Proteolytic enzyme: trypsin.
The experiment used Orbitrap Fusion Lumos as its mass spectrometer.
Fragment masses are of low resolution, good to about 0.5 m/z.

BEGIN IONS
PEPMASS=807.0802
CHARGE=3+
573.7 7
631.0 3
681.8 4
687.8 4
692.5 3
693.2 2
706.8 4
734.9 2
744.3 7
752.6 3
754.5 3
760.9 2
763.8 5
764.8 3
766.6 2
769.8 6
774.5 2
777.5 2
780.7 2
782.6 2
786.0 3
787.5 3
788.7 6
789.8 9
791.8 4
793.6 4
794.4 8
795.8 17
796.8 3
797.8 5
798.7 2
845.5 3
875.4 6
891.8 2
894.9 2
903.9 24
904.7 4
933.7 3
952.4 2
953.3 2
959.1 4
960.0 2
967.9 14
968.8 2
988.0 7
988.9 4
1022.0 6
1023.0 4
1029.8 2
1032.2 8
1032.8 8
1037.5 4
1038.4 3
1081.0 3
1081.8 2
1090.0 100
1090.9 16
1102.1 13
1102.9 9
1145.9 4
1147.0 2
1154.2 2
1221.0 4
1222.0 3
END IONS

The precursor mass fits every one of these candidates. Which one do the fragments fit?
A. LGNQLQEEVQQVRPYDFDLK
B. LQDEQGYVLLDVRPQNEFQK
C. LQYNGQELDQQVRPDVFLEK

The peptide is LQDEQGYVLLDVRPQNEFQK (B).

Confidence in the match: 0.99
Peak labels:
m/z 903.9: y15++
m/z 967.9: y16++
m/z 1032.2: y17++
m/z 1090.0: y18++